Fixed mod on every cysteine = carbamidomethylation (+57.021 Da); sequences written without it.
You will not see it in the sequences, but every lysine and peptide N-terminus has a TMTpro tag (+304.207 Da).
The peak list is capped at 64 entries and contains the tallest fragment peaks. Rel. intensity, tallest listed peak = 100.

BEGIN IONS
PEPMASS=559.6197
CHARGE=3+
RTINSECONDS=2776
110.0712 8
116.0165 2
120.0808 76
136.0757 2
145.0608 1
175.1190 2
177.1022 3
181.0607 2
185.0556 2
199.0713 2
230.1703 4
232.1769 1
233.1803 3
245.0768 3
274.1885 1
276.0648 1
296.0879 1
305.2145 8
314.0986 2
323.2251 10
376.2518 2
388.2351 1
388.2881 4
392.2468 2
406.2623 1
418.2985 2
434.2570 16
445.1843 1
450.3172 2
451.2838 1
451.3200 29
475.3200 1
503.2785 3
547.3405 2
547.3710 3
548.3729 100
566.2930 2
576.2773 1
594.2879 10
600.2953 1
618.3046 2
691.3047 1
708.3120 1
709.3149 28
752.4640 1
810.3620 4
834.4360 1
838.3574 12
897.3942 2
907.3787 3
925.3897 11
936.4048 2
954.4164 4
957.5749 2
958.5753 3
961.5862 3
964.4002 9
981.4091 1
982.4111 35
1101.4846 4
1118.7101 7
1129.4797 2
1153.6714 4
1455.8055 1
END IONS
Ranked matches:
#1 ECDESGFPK	0.99
Mods: only the fixed ones; Calculated mass: 1675.8373 Da; Observed mass: 1675.837 Da; Order not shown by the fragments: none
Peak labels:
mz,ion
120.0808,F immonium
145.0608,int. SG
245.0768,int. DE
276.0648,int. CD
305.2145,whole tag
406.2623,a(1)
434.2570,b(1)
451.3200,y(1)
548.3729,y(2)
566.2930,a(2)
576.2773,b(2)-H2O
594.2879,b(2)
691.3047,b(3)-H2O
709.3149,b(3)
752.4640,y(4)
810.3620,a(4)
838.3574,b(4)
897.3942,a(5)
907.3787,b(5)-H2O
925.3897,b(5)
954.4164,a(6)
964.4002,b(6)-H2O
982.4111,b(6)
1101.4846,a(7)
1129.4797,b(7)

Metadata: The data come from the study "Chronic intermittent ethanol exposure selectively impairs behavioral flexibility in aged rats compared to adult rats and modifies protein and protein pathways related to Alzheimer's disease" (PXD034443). Biological source: Rattus norvegicus. Sample details: material: hippocampus; time: aged (70 weeks old at start); tmt mix: ethanol gavage and water gavage rats; fraction: 15. Digestion enzyme: trypsin. The spectra were recorded on Q Exactive HF.